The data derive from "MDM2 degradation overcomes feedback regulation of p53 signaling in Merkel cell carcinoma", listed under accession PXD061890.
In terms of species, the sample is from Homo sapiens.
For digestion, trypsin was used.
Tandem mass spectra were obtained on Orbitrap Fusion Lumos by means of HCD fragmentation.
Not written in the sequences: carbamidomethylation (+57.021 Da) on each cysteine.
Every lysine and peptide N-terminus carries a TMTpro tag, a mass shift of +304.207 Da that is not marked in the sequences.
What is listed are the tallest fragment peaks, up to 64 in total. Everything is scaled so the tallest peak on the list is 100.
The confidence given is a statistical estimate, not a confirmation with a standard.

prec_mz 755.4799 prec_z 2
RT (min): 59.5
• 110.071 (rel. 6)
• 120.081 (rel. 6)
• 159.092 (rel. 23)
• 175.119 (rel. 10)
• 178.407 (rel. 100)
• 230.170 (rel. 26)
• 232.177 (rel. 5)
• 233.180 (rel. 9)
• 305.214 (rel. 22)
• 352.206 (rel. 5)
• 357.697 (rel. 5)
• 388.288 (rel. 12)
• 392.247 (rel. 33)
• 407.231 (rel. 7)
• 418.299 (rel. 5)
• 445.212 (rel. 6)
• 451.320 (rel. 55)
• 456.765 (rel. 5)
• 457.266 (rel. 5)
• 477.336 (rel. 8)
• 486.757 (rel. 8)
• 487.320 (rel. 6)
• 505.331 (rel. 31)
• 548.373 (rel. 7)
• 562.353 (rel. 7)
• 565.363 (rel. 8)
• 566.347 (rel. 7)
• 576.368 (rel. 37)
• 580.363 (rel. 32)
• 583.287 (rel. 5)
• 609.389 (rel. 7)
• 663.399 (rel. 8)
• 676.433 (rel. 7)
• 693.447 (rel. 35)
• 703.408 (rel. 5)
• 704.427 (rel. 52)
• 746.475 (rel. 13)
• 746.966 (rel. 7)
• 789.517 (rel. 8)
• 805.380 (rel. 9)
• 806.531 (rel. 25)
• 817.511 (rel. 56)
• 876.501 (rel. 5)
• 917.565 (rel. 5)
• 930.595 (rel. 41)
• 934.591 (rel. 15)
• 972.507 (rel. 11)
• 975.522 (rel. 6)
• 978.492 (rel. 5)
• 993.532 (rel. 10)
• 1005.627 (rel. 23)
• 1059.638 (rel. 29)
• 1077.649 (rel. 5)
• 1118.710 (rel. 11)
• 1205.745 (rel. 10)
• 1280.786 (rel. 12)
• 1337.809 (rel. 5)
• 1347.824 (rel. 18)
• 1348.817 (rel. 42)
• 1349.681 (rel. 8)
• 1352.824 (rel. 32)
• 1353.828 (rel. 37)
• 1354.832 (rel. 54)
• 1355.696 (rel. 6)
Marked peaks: y1 +K = 451.320, y2 +E = 580.363, y3 +I = 693.447, y4 +L = 806.531, y5 +Q = 934.591, y6 +A = 1005.627, y7 +I = 1118.710, b1 +S = 392.247, b2 +I = 505.331, b3 +A = 576.368, b4 +Q = 704.427, b5 +L = 817.511, b6 +I = 930.595, b7 +E = 1059.638, y2-H2O = 562.353, y5-NH3 = 917.565, b2-H2O = 487.320, a2 = 477.336, a3 = 548.373, a4 = 676.433, a5 = 789.517, parent-H2O^2 = 746.475, parent-NH3^2 = 746.966, tag ion = 305.214
Match: SIAQLIEK 99%
PTMs: only the fixed ones
Molecular formula: C56[13C]14H122N12[15N]4O19
Monoisotopic mass: 1508.9423 Da
Mass error: +1.9 ppm
Bond coverage: 7 of 7
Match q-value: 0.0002
Observed mass: 1508.945 Da
Residues the ladder does not order: none